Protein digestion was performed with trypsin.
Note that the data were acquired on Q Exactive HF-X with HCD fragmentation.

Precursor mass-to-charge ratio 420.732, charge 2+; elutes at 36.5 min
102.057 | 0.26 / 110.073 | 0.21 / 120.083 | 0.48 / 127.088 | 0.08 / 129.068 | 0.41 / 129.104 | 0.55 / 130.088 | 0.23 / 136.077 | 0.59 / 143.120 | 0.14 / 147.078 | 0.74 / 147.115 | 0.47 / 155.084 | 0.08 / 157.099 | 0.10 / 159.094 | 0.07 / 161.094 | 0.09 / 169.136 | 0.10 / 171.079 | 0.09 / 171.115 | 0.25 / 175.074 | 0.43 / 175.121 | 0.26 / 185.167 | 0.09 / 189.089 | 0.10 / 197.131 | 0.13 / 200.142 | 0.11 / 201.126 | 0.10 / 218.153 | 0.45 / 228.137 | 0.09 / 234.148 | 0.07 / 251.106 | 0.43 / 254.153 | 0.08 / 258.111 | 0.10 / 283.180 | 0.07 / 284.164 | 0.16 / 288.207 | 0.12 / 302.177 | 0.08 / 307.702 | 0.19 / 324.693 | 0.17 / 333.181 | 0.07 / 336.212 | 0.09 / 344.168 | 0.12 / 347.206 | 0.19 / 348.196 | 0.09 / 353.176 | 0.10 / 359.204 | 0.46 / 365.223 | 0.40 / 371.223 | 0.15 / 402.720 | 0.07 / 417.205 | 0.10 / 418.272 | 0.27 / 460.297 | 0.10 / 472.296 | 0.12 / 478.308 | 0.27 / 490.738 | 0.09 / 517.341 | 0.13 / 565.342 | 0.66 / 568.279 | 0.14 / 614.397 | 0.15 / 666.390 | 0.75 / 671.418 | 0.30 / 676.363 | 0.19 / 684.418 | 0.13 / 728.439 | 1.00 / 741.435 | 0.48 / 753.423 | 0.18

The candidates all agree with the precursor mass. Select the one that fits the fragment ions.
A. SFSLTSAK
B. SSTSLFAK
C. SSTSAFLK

Result: B, SSTSLFAK. Number of matched b and y ions: 3 for A, 8 for B and 6 for C.

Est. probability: 99%
Annotation: y6+ = 666.390, a2+ = 147.078, y5+ = 565.342, y1-H2O+ = 129.104, imm(F) = 120.083, y1+ = 147.115, y2+ = 218.153, b2+ = 175.074, y3+ = 365.223, y4+ = 478.308, y1-NH3+ = 130.088, y7+ = 753.423, y6-H2O++ = 324.693, int. TSL-H2O = 284.164, y2-H2O+ = 200.142, y2-NH3+ = 201.126, b3-H2O+ = 258.111, y4-H2O+ = 460.297, y3-NH3+ = 348.196, int. TSL = 302.177
Probably mixed in: LGGPVSIAK, charge 2, m/z 421.27; its peaks: b2+ = 171.115, b3+ = 228.137, y4+ = 418.272, y5+ = 517.341, y6+ = 614.397, y7+ = 671.418, y8+ = 728.439